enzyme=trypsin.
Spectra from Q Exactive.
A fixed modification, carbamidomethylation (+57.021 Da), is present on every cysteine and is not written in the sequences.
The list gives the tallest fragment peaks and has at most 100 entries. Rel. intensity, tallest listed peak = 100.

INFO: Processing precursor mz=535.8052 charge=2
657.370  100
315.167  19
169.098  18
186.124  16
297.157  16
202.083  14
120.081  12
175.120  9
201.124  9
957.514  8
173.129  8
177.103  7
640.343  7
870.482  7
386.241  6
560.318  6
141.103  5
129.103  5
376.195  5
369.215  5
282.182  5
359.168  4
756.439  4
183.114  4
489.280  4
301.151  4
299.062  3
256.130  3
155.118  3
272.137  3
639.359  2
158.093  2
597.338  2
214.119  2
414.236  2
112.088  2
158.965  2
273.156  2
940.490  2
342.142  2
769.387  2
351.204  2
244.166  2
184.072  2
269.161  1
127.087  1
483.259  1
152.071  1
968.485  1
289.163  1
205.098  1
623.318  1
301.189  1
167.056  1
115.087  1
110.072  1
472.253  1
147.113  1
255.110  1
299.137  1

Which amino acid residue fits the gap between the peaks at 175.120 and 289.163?
The residue matching the gap of 114.043 is asparagine (N), residue mass 114.043.

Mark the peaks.
y1 +R = 175.120 | y2 +N = 289.163 | y3 +S = 376.195 | y4 +I = 489.280 | y5 +A = 560.318 | y6 +P = 657.370 | y7 +V = 756.439 | y8 +N = 870.482 | y9 +S = 957.514 | b2 +IS = 201.124 | b3 +N = 315.167 | b4 +V = 414.236 | y1-NH3 = 158.093 | y2-NH3 = 272.137 | y3-NH3 = 359.168 | y4-NH3 = 472.253 | y6-H2O = 639.359 | y6-NH3 = 640.343 | y9-NH3 = 940.490 | b2-H2O = 183.114 | b3-H2O = 297.157 | a2 = 173.129 | a4 = 386.241 | internal PA-CO = 141.103 | internal PA = 169.098 | internal SN-H2O = 184.072 | internal NV-CO = 186.124 | internal SN = 202.083 | internal NV = 214.119 | internal PAI = 282.182 | internal SNV = 301.151 | internal PAIS = 369.215 | internal PAISN = 483.259 | imm R-NH3 = 112.088

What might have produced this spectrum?
ISNVPAISNR, probability 0.99

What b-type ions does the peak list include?
b2, b3 and b4.

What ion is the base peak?
Assignment for m/z 657.370: y6, i.e. the last 6 residues (PAISNR), charge 1+.

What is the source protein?
Proline and arginine rich end leucine rich repeat protein (PRELP, A0A5F5PMQ1), residues 322 to 331.

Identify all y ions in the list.
y1, y2, y3, y4, y5, y6, y7, y8 and y9.